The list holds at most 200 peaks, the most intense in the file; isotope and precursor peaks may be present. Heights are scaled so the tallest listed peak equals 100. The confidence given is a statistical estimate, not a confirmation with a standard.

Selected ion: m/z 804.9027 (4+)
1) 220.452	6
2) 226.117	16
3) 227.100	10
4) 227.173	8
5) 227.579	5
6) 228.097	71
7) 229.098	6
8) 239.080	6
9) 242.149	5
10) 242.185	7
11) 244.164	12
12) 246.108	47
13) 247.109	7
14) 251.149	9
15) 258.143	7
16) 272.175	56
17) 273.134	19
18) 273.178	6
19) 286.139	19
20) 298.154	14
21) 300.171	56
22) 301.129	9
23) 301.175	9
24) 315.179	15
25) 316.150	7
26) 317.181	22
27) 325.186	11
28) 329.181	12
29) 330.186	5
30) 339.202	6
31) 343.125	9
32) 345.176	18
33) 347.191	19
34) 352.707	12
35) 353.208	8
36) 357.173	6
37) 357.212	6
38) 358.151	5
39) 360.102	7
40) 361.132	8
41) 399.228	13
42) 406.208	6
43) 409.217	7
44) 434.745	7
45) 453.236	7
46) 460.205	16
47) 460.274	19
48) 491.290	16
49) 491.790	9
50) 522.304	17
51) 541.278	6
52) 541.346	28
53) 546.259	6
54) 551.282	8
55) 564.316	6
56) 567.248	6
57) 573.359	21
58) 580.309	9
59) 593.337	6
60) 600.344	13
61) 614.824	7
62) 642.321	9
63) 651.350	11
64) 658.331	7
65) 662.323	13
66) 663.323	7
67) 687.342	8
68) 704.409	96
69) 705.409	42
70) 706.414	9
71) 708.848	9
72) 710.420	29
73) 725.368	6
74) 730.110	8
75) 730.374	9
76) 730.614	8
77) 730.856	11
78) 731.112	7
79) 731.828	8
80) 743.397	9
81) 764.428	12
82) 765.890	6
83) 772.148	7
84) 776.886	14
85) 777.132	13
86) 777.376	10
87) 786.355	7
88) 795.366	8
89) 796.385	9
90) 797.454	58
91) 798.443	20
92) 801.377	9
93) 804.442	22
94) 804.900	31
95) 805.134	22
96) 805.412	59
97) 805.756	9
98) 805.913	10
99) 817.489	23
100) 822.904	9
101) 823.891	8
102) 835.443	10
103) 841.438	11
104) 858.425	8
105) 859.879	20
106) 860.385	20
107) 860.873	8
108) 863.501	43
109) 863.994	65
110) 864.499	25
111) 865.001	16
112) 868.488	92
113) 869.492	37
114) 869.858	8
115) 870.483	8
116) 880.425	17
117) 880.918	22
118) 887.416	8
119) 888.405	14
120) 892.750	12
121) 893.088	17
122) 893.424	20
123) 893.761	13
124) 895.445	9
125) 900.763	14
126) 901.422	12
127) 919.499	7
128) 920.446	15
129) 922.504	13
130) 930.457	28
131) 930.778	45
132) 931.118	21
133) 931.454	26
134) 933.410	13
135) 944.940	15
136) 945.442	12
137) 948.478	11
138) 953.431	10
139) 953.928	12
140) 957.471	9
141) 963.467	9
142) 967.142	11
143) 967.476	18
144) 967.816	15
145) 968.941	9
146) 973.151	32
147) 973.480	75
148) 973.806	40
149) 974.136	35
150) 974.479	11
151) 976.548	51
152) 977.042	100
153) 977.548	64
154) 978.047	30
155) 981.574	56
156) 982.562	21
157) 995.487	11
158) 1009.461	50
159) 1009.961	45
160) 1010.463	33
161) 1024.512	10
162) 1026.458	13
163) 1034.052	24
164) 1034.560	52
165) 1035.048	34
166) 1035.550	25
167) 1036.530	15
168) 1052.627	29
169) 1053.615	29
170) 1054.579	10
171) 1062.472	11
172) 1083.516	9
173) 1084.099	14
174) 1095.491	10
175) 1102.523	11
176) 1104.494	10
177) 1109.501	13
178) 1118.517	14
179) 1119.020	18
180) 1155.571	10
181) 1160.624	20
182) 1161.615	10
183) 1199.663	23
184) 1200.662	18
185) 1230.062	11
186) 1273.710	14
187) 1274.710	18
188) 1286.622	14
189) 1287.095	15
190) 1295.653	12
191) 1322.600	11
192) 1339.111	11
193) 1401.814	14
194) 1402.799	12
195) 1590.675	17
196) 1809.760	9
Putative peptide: IWKLSDVDRDGMLDDEEFALASHLIEAK
Chance of being right: 0.99
Competing matches: none
Modified residues: none
Cleavages seen: 18 of 27
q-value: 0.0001
Protein: EH domain-containing protein 2 (EHD2, Q9NZN4)
Position in protein: 489-516
Stretches of unproven order: I1-W2, S5-D6, V7-D10, G11-M12, L13-D14, E26-K28
Interpreted peaks:
272.175,a2+
273.178,a2+ iso1
300.171,b2+
301.175,b2+ iso1
316.150,int LSD
329.181,y3-H2O+
330.186,y3-H2O+ iso1
347.191,y3+
360.102,int DDE
399.228,y7++
409.217,int LASH
434.745,y8++
460.274,y4+
491.290,y9++
491.790,y9++ iso1
541.346,b4+
573.359,y5+
600.344,y11++
614.824,b10++
708.848,b12++
710.420,y6+
730.110,y26++++
743.397,b6+
797.454,y7+
804.900,p++++
822.904,b14++
868.488,y8+
869.492,y8+ iso1
880.425,b15++
892.750,y24+++
893.088,y24+++ iso1
893.424,y24+++ iso2
893.761,y24+++ iso3
930.457,y25+++
944.940,b16++
945.442,b16++ iso1
957.471,b25+++
973.151,y26+++
973.480,y26+++ iso1
973.806,y26+++ iso2
974.136,y26+++ iso3
981.574,y9+
1009.461,b17++
1009.961,b17++ iso1
1010.463,b17++ iso2
1052.627,y10+
1109.501,b19-H2O++
1118.517,b19++
1119.020,b19++ iso1
1199.663,y11+
1200.662,y11+ iso1
1322.600,b23++

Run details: Sample from Homo sapiens. Label-free proteomics of skin biopsies comparing lesional and normally looking (uninvolved) skin of plaque psoriasis patients with skin of healthy volunteers. Each patient gave a paired lesional and uninvolved biopsy; volunteers gave one biopsy each (5 per group). Differentially expressed proteins were examined for metabolic changes and estrogen-responsive proteins. Sample details: material: healthy skin; clinical group: healthy volunteer. The enzyme used for digestion was trypsin. Instrument and fragmentation method: Q Exactive, HCD.